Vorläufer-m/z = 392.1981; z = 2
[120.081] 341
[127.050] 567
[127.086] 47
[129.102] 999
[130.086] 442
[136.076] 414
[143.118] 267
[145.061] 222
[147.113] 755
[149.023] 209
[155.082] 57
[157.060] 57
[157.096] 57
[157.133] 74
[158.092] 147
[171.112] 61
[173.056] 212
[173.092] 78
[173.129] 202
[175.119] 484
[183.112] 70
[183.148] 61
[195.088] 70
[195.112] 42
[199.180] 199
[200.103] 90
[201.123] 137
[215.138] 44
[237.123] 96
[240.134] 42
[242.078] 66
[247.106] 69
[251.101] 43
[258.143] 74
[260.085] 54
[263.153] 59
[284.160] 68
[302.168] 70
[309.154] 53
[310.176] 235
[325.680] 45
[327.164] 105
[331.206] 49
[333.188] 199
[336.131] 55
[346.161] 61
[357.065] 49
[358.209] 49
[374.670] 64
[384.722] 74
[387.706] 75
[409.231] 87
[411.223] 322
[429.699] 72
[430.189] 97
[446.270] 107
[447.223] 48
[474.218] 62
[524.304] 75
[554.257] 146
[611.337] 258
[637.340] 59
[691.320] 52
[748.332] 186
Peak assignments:
147.113 y1 +K
310.176 y2 +Y
411.223 y3 +T
524.304 y4 +L
611.337 y5 +S
173.056 b2 +GD
260.085 b3 +S
474.218 b5 +LT
129.102 y1-H2O
130.086 y1-NH3
242.078 b3-H2O
145.061 a2
284.160 internal-SLT-H2O
302.168 internal-SLT
136.076 imm(Y)
Interpretation: GDSLTYK
Conf.: confident, 99%
Modifications: none | Chemical formula: C34H54N8O13 | Precursor mass error: +0.8 ppm | Bonds covered: 5 of 6 | Observed mass: 782.382 Da | Order taken from the database: G1-D2

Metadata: The sample was prepared from Arabidopsis thaliana. The protease used was trypsin. Note that the data were acquired on Orbitrap Exploris 480 with HCD fragmentation.